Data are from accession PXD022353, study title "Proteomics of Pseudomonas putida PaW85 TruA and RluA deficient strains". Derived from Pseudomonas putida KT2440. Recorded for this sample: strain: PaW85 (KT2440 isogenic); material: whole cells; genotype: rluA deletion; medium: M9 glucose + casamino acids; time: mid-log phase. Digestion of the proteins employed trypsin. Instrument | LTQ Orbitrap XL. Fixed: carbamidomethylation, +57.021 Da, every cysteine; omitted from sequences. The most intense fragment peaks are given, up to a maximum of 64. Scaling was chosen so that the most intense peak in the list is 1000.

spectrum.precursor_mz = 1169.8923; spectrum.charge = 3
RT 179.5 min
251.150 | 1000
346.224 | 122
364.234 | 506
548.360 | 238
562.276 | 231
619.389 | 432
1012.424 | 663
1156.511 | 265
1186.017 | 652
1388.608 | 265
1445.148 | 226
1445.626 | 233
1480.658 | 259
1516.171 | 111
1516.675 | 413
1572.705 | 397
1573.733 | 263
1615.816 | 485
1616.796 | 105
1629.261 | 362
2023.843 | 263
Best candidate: HLILAAIEEFPHIPVCMHQDHGTSPDVCQR (fairly confident)
Molecular formula: C152H235N45O45S3 | Mass error: -2.7 ppm | Matched intensity: 80% | From protein: Fructose-1,6-bisphosphate aldolase (fba, Q88D67) | Position in protein: 64-93 | Protein's organism: Pseudomonas putida | Precursor neutral mass: 3506.655 Da
Matched peaks: 251.150 is b2 | 1012.424 is y17^2 | 1186.017 is y20^2 | 364.234 is b3 | 619.389 is b6 | 1572.705 is y27^2 | 1629.261 is y28^2 | 1156.511 is y10 | 1388.608 is y23^2 | 2023.843 is y17 | 1480.658 is y25^2 | 548.360 is b5 | 562.276 is y4 | 1445.148 is y24^2 | 346.224 is b3-18 | 1516.171 is y26^2